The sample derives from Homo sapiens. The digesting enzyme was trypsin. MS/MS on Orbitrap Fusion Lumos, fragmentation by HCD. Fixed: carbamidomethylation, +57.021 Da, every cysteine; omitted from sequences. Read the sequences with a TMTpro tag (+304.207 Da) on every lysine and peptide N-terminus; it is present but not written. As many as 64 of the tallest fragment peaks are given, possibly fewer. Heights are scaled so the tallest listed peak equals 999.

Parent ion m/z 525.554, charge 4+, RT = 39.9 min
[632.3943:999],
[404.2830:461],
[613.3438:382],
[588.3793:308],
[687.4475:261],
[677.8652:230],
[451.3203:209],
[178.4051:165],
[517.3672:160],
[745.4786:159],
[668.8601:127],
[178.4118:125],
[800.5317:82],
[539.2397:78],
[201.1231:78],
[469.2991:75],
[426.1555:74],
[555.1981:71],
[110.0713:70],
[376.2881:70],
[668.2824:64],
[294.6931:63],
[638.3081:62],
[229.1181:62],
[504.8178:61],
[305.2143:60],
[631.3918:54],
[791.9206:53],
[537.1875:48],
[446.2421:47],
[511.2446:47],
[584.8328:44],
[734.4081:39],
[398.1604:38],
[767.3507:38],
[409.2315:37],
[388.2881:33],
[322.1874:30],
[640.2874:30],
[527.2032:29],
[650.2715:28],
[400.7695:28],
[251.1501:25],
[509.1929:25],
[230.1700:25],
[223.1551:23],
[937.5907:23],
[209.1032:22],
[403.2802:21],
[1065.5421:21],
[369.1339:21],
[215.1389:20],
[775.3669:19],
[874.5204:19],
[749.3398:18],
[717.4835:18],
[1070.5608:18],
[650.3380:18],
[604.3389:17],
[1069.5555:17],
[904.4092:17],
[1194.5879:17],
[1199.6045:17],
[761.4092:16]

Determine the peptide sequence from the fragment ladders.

For the precursor at m/z 525.554 in charge state 4+, the neutral mass is 2098.187 Da.

y series (read from the C-terminus; start 19.018, water plus a proton):
y1 451.3203: +432.3025 = K(+304.21)
y2 588.3793: +137.0590 = H
y3 687.4475: +99.0682 = V
y4 800.5317: +113.0842 = L/I
y5 937.5907: +137.0590 = H
Delta (MH+ - last y): 1161.60 = an open gap

b ions read from the N-terminal end; the starting point is a proton (1.007):
b1 404.2830: +403.2757 = V with the terminal +304.21
b2 517.3672: +113.0842 = L/I
b3 632.3943: +115.0271 = D
b4 745.4786: +113.0843 = L/I
b5 874.5204: +129.0418 = E

Joining the ladders at b 874.5204 and y 937.5907: 288.09 = possibly C(+57.02) + Q

Combined: VLDLE<gap 288.09>HLVHK. These steps give only the mass of each gap. L is written for L/I.

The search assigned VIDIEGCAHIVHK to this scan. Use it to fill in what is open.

288.09: GC[Carbamidomethyl]A, 288.089 by calculation
Its calculated mass is 2098.185 Da, and the precursor gives 2098.187.

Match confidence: 0.99
Peaks accounted for: 451.3203 y1; 588.3793 y2; 294.6931 y2(2+); 687.4475 y3; 800.5317 y4; 400.7695 y4(2+); 937.5907 y5; 469.2991 y5(2+); 504.8178 y6(2+); 584.8328 y7(2+); 613.3438 y8(2+); 409.2315 y8(3+); 677.8652 y9(2+); 734.4081 y10(2+); 791.9206 y11(2+); 404.2830 b1; 517.3672 b2; 632.3943 b3; 745.4786 b4; 874.5204 b5; 650.3380 b9(2+); 668.8601 y9-H2O(2+); 376.2881 a1; 717.4835 a4; 201.1231 internal ID-CO; 209.1032 internal AH; 223.1551 internal HI-CO; 229.1181 internal ID; 251.1501 internal HI; 322.1874 internal AHI; 369.1339 internal CAH; 426.1555 internal GCAH; 110.0713 imm(H); 305.2143 whole tag